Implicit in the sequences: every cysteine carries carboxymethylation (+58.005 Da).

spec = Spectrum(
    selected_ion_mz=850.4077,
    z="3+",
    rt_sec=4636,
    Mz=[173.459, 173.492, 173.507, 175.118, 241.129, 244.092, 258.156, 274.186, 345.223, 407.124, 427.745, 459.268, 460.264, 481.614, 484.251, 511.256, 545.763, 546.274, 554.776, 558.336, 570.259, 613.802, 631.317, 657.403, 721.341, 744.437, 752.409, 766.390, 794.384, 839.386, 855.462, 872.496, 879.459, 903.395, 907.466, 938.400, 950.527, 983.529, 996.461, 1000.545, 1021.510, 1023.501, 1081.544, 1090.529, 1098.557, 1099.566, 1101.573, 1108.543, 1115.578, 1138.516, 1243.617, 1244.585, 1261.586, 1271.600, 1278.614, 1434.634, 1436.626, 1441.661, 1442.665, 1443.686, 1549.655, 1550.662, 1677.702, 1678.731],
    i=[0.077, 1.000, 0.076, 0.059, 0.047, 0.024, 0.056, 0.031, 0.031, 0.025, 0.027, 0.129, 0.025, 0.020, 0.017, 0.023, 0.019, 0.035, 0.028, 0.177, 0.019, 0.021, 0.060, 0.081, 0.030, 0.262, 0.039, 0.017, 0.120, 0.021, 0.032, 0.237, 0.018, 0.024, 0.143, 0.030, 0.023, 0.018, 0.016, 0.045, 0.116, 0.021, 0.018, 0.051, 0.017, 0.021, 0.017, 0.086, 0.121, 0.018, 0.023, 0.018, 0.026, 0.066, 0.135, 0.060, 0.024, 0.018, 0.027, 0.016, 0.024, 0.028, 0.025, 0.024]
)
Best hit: TRPEFYLNSYM[Dioxidation]DQQSVVNAVR, probable, 90%
Molecular formula: C110H169N31O37S; Calculated mass: 2548.2016 Da; Precursor error: -0.1 ppm; Cleavages seen: 18 of 20; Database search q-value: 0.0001; Residues whose order the peaks leave open: T1-R2, P3-E4
Assignments:
- y1+, 175.118
- b2-NH3+, 241.129
- DQ internal, 244.092
- b2+, 258.156
- y2+, 274.186
- y3+, 345.223
- M[Dioxidation]DQ internal, 407.124
- y8-H2O++, 427.745
- y4+, 459.268
- b4+, 484.251
- b8++, 511.256
- b9-H2O++, 545.763
- b9++, 554.776
- y5+, 558.336
- b5+, 631.317
- y6+, 657.403
- y12++, 721.341
- y7+, 744.437
- a6+, 766.390
- b6+, 794.384
- y8-NH3+, 855.462
- y8+, 872.496
- b14++, 903.395
- b7+, 907.466
- b15-NH3++, 938.400
- y9-NH3+, 983.529
- y9+, 1000.545
- b8+, 1021.510
- b9-H2O+, 1090.529
- y10-NH3+, 1098.557
- y10-NH3+ iso1, 1099.566
- b9+, 1108.543
- y10+, 1115.578
- b19++, 1138.516
- y11-NH3+, 1261.586
- b10+, 1271.600
- y11+, 1278.614
- b11+, 1434.634
- y12+, 1441.661
- y12+ iso1, 1442.665
- b12+, 1549.655
- b12+ iso1, 1550.662
- b13+, 1677.702

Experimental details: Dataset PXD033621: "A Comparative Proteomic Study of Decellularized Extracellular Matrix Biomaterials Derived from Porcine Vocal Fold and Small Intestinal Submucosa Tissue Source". Taxon: Sus scrofa. Conditions of this sample: material: small intestinal submucosa; treatment: decellularized (commercial). The protease here was trypsin. Spectrometer: Orbitrap Fusion.